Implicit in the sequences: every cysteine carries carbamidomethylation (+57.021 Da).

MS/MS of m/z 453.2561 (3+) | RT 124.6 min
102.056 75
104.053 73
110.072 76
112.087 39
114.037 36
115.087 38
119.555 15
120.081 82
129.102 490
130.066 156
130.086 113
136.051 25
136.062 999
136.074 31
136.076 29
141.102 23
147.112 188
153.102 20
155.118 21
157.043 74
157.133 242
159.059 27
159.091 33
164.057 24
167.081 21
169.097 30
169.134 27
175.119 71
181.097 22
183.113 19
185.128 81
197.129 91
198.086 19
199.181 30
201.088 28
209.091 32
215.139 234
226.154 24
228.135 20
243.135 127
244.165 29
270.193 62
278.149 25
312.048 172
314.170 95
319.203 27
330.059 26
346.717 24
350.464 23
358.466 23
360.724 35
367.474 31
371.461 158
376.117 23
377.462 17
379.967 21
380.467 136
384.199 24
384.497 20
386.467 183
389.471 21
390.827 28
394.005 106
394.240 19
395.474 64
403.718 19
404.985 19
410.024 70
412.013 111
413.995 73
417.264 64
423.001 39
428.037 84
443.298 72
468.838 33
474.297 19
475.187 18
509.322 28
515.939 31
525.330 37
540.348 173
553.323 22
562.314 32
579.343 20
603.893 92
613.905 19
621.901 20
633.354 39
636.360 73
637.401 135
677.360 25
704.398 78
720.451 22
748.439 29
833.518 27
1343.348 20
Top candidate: LEAIIT[+79.9663]PPPAKK
How sure: 0.99
Mods: phosphorylation on T6; Formula: C60H105N14O19P; Precursor mass error: +3.4 ppm; Protein's organism: Homo sapiens; Measured neutral mass: 1356.746 Da; Residues whose order the peaks leave open: L1-E2, I4-T6, P9-K11
Peak annotations:
m/z 129.102: y1-H2O
m/z 215.139: a2
m/z 147.112: y1
m/z 637.401: y6
m/z 243.135: b2
m/z 130.086: y1-NH3
m/z 314.170: b3
m/z 102.056: imm(E)
m/z 443.298: y4
m/z 417.264: y8-H3PO4++
m/z 360.724: y7-H3PO4++
m/z 509.322: y10-H3PO4++
m/z 319.203: y6++
m/z 833.518: y8-H3PO4
m/z 720.451: y7-H3PO4

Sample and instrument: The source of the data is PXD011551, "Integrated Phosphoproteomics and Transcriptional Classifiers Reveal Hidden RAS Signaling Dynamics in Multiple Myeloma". The specimen is from Homo sapiens. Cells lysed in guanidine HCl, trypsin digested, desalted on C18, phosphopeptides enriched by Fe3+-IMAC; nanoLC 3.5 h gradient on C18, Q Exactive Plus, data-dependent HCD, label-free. Conditions of this sample: health: multiple myeloma; strain: AMO-1; extract: phosphopeptide enrichment (Fe3+-IMAC). Protein cleavage by trypsin. Spectra from Q Exactive Plus, fragmentation method HCD.